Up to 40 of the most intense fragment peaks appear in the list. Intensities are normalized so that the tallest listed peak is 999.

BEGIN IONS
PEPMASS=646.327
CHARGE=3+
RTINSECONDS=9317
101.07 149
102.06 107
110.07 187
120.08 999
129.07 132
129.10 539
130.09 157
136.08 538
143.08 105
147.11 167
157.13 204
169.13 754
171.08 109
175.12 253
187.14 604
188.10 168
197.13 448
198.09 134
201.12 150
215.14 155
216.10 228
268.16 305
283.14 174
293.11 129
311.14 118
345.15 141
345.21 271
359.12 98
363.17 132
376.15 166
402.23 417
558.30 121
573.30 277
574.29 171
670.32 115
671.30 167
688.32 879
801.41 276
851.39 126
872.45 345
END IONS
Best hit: NTFYETLPVAIN(deam)GNGPTK
Est. probability: 0.65
Other possibilities: NTFYETLPVAINGN(deam)GPTK 0.35
Protein match: Procollagen-lysine,2-oxoglutarate 5-dioxygenase 2 (PLOD2, O00469); Protein positions: 242-259; Species: Homo sapiens; Measured neutral mass: 1935.959 Da
Identified fragments, taking the likeliest candidate: 102.06 (Imm-E) | 120.08 (Imm-F) | 129.10 (y(1)-H2O) | 130.09 (y(1)-NH3) | 136.08 (Imm-Y) | 147.11 (y(1)) | 169.13 (int PV-CO) | 187.14 (int TL-CO) | 188.10 (a(2)) | 197.13 (int PV) | 198.09 (b(2)-H2O) | 215.14 (int TL) | 216.10 (b(2)) | 268.16 (int PVA) | 283.14 (int FY-CO) | 293.11 (int YE) | 311.14 (int FY) | 345.15 (b(3)-H2O) | 345.21 (y(3)) | 363.17 (b(3)) | 402.23 (y(4)) | 573.30 (y(6)) | 670.32 (y(7)-H2O) | 671.30 (y(7)-NH3) | 688.32 (y(7)) | 801.41 (y(8)) | 851.39 (b(7)-H2O) | 872.45 (y(9))

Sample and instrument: Organism: Homo sapiens. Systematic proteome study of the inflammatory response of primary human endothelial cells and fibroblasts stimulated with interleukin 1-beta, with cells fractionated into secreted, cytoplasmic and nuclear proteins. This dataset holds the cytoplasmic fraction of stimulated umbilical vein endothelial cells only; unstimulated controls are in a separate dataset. Experimental condition: strain: HUVEC (primary human umbilical vein endothelial cells); material: endothelial cells; treatment: interleukin 1-beta; extract: cytoplasmic fraction; method: Q Exactive, data-dependent acquisition, label-free. The enzyme used for digestion was trypsin. The fragments were produced by HCD.